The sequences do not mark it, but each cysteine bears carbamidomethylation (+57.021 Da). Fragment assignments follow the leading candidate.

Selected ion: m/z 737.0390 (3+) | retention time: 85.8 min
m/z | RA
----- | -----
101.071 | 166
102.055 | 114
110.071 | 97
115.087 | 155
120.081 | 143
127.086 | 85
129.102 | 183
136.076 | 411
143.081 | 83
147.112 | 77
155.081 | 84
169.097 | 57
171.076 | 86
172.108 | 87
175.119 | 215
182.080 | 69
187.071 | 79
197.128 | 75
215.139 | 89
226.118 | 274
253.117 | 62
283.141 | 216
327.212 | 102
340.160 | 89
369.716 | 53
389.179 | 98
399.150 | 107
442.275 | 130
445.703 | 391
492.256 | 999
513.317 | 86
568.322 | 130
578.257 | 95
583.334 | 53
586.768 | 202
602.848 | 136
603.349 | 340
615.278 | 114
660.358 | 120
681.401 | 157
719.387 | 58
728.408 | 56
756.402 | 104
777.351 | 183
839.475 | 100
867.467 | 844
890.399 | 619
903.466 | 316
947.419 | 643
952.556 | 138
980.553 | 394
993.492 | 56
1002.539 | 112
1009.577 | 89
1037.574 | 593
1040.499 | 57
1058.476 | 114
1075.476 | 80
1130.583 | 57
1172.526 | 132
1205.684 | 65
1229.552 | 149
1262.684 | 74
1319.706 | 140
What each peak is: imm(Q) at 101.071, imm(E) at 102.055, imm(F) at 120.081, internal-GP-CO at 127.086, internal-P(ox)G-CO at 143.081, internal-GP at 155.081, internal-P(ox)G at 171.076, y1 at 175.119, internal-GE at 187.071, internal-PQ at 226.118, internal-GPQ at 283.141, b3 at 327.212, internal-GPQG at 340.160, b8^2 at 369.716, y7^2 at 389.179, internal-P(ox)P(ox)GD at 399.150, y8^2 at 445.703, y4 at 492.256, b6 at 568.322, y11-NH3^2 at 578.257, y11^2 at 586.768, y12^2 at 615.278, b14^2 at 660.358, b7 at 681.401, y7 at 777.351, a9 at 839.475, b9 at 867.467, y8 at 890.399, y9 at 947.419, a10 at 952.556, b10 at 980.553, a11 at 1009.577, b11 at 1037.574, y10 at 1075.476, y11 at 1172.526, y12 at 1229.552, b13 at 1262.684, b14 at 1319.706
Top hit: RGLP(ox)GALGEIGPQGP(ox)P(ox)GDP(ox)GFR [70%] or anything else [30%]
Observed mass: 2208.095 Da

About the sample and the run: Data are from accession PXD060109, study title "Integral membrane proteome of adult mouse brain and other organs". The origin of the sample is Mus musculus. The sample: genotype: wild type; material: lung; extract: integral membrane fraction (carbonate-extracted); time: adult. The digestion used trypsin.